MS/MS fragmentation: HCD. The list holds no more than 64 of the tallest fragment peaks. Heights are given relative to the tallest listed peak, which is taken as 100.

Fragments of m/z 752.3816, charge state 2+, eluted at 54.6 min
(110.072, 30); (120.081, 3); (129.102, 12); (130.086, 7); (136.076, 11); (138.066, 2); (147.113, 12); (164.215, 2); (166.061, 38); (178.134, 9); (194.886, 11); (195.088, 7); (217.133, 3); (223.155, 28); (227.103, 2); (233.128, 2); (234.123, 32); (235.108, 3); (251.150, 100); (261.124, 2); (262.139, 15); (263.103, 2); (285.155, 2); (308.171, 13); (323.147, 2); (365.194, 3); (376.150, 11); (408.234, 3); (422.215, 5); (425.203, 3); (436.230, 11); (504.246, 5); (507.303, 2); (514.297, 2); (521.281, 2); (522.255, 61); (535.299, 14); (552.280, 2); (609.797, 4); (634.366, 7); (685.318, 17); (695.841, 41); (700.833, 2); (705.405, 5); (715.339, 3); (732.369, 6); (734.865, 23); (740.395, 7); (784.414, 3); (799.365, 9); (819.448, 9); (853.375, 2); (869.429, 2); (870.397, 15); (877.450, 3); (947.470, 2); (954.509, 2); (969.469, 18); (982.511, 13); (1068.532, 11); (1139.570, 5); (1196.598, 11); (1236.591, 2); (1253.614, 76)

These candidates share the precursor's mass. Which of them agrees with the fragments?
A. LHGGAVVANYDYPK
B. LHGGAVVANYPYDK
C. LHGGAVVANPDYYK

LHGGAVVANYPYDK, option B. Totals of matched b and y ions: 20 for A, 22 for B and 18 for C.

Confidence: 0.99
Peak labels: {"147.113": "y(1)", "262.139": "y(2)", "425.203": "y(3)", "522.255": "y(4)", "685.318": "y(5)", "799.365": "y(6)", "870.397": "y(7)", "969.469": "y(8)", "1068.532": "y(9)", "1139.570": "y(10)", "1196.598": "y(11)", "1253.614": "y(12)", "695.841": "y(13)^2", "251.150": "b(2)", "308.171": "b(3)", "365.194": "b(4)", "436.230": "b(5)", "535.299": "b(6)", "634.366": "b(7)", "705.405": "b(8)", "819.448": "b(9)", "982.511": "b(10)", "129.102": "y(1)-H2O", "130.086": "y(1)-NH3", "504.246": "y(4)-H2O", "853.375": "y(7)-NH3", "1236.591": "y(12)-NH3", "223.155": "a(2)", "408.234": "a(5)", "507.303": "a(6)", "954.509": "a(10)", "195.088": "internal HG", "233.128": "internal YP-CO", "261.124": "internal YP", "285.155": "internal VAN", "323.147": "internal HGGA", "376.150": "internal PYD", "110.072": "imm. H", "136.076": "imm. Y"}